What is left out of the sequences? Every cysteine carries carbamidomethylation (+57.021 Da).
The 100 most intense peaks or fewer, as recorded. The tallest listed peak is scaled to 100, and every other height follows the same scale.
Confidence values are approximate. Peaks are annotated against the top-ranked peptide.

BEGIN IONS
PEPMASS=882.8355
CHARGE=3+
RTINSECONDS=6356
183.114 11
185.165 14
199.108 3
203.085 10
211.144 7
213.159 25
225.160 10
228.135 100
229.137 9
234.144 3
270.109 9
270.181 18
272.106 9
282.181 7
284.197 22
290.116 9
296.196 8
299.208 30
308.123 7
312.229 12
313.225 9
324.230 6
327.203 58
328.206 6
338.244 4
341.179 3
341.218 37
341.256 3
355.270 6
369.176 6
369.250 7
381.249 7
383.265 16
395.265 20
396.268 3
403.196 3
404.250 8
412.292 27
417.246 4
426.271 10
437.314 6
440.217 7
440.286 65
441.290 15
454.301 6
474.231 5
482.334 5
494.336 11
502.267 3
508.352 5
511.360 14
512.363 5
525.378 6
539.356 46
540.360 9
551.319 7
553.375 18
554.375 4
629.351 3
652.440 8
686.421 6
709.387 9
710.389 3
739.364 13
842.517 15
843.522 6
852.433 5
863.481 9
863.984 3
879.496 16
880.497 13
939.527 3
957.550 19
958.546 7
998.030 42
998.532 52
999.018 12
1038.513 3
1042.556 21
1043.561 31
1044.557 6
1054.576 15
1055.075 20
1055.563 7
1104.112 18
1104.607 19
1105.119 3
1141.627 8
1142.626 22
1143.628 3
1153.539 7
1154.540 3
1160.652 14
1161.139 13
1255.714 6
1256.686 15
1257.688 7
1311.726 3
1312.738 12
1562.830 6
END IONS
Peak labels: y3 = 417.246, y6 = 686.421, y7 = 842.517, y8 = 957.550, y11 = 1256.686, y16 2+ = 863.481, y19 2+ = 998.030, y20 2+ = 1054.576, y21 2+ = 1104.112, y22 2+ = 1160.652, b3 = 228.135, b4 = 327.203, b5 = 440.286, b6 = 539.356, b7 = 652.440, a4 = 299.208, a5 = 412.292, a6 = 511.360, int(PGD) = 270.109, int(VAV) = 270.181, int(AVL) = 284.197, int(VLV) = 312.229, int(PGDV) = 369.176, int(VAVL) = 383.265, int(PGDVA) = 440.217, b3 iso1 = 229.137, b4 iso1 = 328.206, b5 iso1 = 441.290, a6 iso1 = 512.363, b6 iso1 = 540.360, y7 iso1 = 843.522, y16 2+ iso1 = 863.984, y8 iso1 = 958.546, y19 2+ iso1 = 998.532, y20 2+ iso1 = 1055.075, y21 2+ iso1 = 1104.607, y21 2+ iso2 = 1105.119, y11 iso1 = 1257.688
Proposed sequence: GVAVLVIPGDVALADIADDRAVVIER, 90%
Chemical formula: C117H200N32O37 | Bond coverage: 11 of 25 | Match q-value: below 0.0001 | Measured neutral mass: 2645.485 Da | Residues the ladder does not order: G1-A3, P8-D10, V11-D15, I16-D18, A21-V23, I24-R26

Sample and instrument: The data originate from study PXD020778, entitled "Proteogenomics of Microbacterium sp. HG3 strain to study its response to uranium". The sample was obtained from Microbacterium sp. The protease used was trypsin. For these measurements the instrument was Q Exactive HF.